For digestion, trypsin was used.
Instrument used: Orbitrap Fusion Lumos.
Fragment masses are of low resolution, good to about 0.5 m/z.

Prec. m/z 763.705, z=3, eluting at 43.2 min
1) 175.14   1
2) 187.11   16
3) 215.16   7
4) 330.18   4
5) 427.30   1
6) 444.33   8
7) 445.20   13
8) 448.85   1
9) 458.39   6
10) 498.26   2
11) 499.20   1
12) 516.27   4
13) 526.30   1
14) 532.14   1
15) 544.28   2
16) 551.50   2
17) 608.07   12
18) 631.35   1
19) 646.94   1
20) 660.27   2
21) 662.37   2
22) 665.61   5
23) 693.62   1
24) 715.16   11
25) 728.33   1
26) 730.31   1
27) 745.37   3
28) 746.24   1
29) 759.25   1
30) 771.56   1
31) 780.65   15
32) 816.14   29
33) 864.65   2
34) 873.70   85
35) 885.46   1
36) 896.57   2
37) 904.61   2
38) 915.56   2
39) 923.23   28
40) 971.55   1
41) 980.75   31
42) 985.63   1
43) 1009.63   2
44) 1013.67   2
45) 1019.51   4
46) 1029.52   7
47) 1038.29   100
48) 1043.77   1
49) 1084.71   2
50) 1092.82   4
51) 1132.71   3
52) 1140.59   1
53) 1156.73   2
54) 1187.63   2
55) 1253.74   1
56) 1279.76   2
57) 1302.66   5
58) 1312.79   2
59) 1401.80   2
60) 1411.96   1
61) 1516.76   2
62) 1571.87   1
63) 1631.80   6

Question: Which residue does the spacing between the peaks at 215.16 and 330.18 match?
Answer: The spacing of 115.02 matches aspartate (D), whose residue mass is 115.03.

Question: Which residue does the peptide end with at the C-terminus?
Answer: The residue is arginine (R).

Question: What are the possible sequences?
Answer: DVDDVDAMVDIADRVTDAVVR
Reliability: confident, 99%

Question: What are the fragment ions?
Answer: a2+ or y3++ = 187.11; b2+ = 215.16; b3+ = 330.18; y4+ = 444.33; b4+ = 445.20; y8++ = 458.39; y10++ = 551.50; y11++ = 608.07; y12++ = 665.61; y13++ = 715.16; y14++ = 780.65; y15++ = 816.14; y16-H2O++ = 864.65; y16++ = 873.70; y8+ = 915.56; y17++ = 923.23; y18++ = 980.75; y19++ = 1038.29